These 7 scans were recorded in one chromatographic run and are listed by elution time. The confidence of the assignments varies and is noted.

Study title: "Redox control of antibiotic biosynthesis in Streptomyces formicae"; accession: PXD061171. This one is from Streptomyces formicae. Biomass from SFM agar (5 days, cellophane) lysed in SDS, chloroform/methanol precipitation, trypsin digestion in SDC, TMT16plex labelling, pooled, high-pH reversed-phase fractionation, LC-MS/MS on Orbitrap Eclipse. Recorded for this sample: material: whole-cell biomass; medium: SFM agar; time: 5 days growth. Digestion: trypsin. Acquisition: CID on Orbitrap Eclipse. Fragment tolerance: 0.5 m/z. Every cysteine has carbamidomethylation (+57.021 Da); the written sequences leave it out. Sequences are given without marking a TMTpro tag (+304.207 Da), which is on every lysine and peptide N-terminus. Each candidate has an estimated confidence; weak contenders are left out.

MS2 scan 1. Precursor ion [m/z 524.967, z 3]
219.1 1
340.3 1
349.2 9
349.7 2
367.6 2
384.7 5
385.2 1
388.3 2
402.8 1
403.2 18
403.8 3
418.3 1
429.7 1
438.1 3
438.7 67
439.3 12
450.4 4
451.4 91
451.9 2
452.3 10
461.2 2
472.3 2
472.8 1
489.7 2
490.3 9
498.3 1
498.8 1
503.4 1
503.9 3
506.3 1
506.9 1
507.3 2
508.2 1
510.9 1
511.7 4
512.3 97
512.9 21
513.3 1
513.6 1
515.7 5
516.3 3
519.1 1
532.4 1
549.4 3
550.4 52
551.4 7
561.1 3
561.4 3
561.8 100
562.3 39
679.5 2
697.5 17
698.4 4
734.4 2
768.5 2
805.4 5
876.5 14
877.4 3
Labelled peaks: y1 +K = 451.4, y2 +V = 550.4, y3 +F = 697.5, y3++ = 349.2, b5++ = 367.6, b6 +A = 805.4, b6++ = 403.2, b7 +A = 876.5, b7++ = 438.7, b8++ +F = 512.3, b9++ +V = 561.8, y2 13C = 551.4, y3 13C = 698.4, b7 13C = 877.4
Proposed sequence: N[+0.9840]GDAAAAFVK, probability 80%

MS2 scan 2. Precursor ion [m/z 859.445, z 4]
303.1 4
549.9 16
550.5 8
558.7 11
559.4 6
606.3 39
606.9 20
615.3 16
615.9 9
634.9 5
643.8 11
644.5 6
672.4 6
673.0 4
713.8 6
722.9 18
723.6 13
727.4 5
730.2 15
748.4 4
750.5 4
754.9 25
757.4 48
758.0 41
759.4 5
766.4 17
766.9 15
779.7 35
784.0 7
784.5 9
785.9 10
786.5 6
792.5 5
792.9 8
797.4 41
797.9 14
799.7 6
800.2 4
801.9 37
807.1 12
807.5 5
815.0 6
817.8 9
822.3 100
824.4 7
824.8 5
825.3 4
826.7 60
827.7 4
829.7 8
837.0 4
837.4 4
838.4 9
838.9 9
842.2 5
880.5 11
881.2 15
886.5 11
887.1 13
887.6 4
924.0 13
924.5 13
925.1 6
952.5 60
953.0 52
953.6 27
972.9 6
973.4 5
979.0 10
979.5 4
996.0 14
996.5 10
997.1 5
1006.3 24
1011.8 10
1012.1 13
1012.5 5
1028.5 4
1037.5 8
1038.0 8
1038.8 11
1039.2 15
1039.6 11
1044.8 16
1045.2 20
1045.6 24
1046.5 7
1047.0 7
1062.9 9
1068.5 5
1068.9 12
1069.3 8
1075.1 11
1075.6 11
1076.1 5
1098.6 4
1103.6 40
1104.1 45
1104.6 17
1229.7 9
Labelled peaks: y3 +AVN = 303.1, y14++ = 880.5, y15++ +S = 924.0, y16++ +G = 952.5, y17++ +S = 996.0, y19++ +GT = 1075.1, y20++ +G = 1103.6, b4 = 727.4, b8 = 1229.7, b14++ = 838.4, b15++ +P = 887.1, b7-H2O = 1098.6
Proposed sequence: YTSACQTIGGTSGSPVIDDETGKVVAVN, probability 90%
Protein: Serine protease (KY5_5120, A0A291QF06)

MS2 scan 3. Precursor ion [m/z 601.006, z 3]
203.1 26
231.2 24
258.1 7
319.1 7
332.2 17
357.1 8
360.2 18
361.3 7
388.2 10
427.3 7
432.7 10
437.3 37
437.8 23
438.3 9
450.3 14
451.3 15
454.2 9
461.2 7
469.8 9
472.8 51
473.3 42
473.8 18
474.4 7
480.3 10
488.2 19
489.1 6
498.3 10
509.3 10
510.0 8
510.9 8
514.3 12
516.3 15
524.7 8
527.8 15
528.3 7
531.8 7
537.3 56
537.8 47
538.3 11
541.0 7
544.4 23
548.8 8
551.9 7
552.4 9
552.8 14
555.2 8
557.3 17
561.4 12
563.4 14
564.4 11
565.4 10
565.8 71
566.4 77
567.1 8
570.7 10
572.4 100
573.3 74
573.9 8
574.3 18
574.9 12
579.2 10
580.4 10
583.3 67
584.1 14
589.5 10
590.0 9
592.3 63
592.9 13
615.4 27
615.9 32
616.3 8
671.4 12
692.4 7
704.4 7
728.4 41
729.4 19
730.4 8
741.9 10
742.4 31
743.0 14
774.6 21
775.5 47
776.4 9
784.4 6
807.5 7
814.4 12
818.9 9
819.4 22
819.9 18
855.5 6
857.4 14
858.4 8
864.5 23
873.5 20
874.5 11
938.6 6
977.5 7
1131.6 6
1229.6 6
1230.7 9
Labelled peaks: y3 +TAQ = 319.1, y6 +PGV = 572.4, y7 +V = 671.4, y8 +G = 728.4, y9 +E = 857.4, b5 = 774.6, b6 +V = 873.5, b8++ +AE = 537.3, b9++ +G = 565.8, b10 +V = 1229.6, b10++ = 615.4, b12++ +PG = 692.4, b13++ +V = 742.4, b6-H2O = 855.5, b8-H2O++ = 528.3, y8 13C = 729.4, y9 13C = 858.4, b6 13C = 874.5
Proposed sequence: ALDGIVAEGVPGVTAQ, probability 90%

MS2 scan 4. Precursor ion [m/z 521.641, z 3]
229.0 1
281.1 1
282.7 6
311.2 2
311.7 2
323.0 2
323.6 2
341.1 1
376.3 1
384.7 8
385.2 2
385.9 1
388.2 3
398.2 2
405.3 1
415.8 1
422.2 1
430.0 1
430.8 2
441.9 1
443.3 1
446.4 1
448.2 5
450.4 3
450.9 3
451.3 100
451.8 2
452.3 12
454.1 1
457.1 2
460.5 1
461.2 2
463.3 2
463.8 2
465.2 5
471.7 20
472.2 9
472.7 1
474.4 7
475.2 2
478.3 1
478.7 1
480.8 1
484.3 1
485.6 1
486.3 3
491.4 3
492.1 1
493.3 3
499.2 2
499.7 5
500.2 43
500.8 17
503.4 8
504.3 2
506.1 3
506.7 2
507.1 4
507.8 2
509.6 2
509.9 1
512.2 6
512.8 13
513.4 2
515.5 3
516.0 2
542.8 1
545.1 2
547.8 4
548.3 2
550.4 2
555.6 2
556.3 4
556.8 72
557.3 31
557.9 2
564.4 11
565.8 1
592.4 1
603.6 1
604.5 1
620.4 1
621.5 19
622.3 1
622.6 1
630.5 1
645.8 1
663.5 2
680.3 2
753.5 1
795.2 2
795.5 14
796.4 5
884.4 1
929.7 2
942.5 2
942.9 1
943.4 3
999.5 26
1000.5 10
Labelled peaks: y1 +K = 451.3, y2 +L = 564.4, y2++ = 282.7, y3 +G = 621.5, y4++ +F = 384.7, y7++ +N[+0.9840]LD = 556.3, b4 = 795.5, b5++ +F = 471.7, b6 +G = 999.5, b6++ = 500.2, b7++ +L = 557.3, b6-H2O++ = 491.4, b4 13C = 796.4, b6 13C = 1000.5
Proposed sequence: FN[+0.9840]LDFGLK, probability 90%
Protein: Aminopeptidase N (KY5_7107c, A0A291QL00)

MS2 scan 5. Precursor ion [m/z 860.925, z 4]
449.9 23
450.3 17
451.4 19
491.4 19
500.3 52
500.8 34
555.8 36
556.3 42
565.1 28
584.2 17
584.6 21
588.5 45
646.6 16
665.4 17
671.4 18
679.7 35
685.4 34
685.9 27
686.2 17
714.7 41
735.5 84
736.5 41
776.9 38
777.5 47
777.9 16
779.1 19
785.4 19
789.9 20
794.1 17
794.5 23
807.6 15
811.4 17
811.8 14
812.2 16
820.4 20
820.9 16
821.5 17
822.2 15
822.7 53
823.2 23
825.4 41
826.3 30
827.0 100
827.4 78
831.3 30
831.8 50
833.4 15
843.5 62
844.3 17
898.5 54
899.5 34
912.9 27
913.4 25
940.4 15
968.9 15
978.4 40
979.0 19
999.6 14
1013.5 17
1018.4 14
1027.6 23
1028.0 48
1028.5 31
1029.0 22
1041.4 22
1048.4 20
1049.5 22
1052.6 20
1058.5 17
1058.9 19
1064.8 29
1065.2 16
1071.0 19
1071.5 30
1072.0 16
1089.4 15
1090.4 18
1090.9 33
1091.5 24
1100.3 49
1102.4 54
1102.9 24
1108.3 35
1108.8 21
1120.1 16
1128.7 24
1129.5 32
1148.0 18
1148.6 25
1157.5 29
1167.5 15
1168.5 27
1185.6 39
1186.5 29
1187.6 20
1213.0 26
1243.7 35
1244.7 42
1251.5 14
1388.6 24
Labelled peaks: y11 = 1185.6, b3 +GIL = 588.5, b4 +F = 735.5, b5 +Y = 898.5, b6 +T = 999.6, b8 +ED = 1243.7, b15++ = 978.4, b16++ +V = 1028.0, b20++ = 1213.0, b17++ or y10-NH3 = 1071.5, b7 or b18++ = 1128.7, b4 13C = 736.5, b5 13C = 899.5, y11 13C = 1186.5
Proposed sequence: GILFYTEDPIVSSDIVSDPASCTFDSSLT, probability 90%
Protein: NAD-dependent glyceraldehyde-3-phosphate dehydrogenase (KY5_1871c, A0A291Q5A1)

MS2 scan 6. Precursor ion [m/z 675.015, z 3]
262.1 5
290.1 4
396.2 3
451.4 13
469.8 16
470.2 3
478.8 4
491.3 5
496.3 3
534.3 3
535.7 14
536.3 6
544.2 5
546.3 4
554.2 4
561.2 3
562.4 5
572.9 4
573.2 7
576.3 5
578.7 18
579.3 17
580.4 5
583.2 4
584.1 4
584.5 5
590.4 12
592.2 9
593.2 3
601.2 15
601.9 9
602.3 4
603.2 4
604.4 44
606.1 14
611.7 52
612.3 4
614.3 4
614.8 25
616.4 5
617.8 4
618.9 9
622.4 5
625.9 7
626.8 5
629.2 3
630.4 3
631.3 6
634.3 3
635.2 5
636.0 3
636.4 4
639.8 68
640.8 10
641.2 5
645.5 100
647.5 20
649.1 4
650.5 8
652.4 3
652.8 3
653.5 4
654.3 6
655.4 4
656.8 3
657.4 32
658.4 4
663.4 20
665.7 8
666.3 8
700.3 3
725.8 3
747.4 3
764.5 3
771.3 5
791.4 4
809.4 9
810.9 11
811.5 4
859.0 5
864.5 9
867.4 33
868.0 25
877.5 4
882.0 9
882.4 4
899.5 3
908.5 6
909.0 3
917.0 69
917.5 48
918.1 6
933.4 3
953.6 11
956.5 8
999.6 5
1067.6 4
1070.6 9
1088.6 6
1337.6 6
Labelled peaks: y3 +VTA = 290.1, y9 = 953.6, y10 +N = 1067.6, b2 +NC = 579.3, b4 +ET = 809.4, b5 +F = 956.5, b6 +N = 1070.6, b9 +PLG = 1337.6, b11++ +PW = 810.9, b12++ +L = 867.4, b13++ +V = 917.0, b4-H2O = 791.4, b2 13C = 580.4
Proposed sequence: NCETFNPLGPWLVTA, probability 90%
Protein: 2-hydroxyhepta-2,4-diene-1,7-dioate isomerase (KY5_3012c, A0A291Q8A1)

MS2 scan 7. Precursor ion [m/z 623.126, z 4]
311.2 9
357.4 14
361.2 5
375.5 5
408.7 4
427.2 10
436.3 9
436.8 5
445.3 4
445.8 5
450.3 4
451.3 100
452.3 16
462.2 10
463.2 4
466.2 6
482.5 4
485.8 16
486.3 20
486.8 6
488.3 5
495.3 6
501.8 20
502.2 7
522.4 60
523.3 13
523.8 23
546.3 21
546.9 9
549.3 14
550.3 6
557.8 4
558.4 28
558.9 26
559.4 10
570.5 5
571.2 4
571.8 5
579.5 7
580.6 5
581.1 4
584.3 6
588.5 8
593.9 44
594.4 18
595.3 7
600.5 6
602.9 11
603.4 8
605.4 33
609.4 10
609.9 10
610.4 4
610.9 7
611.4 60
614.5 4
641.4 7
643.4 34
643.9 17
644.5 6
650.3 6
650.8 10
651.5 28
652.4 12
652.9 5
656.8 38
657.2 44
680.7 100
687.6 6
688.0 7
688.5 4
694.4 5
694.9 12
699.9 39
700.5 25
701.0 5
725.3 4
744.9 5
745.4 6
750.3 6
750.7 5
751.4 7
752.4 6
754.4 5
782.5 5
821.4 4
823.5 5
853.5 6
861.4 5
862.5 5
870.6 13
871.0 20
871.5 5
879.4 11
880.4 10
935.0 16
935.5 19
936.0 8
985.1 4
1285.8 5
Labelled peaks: y1 +K = 451.3, y2 +A = 522.4, y3++ +V = 311.2, y7++ = 546.3, y8++ +L = 602.9, y10++ +AV = 688.0, b3 +AVL = 588.5, b4 +V = 687.6, b9++ = 593.9, b10 +V = 1285.8, b10++ = 643.4, b11++ +L = 699.9, b14++ +QNV = 871.0, b15++ +E = 935.5, b3-H2O = 570.5, y1 13C = 452.3, y2 13C = 523.3
Proposed sequence: AVLVEDAIAVLQNVEVAK, probability 99%
Protein: cAMP-binding proteins-catabolite gene activator and regulatory subunit of cAMP-dependent protein kinase (KY5_2744, A0A291Q809)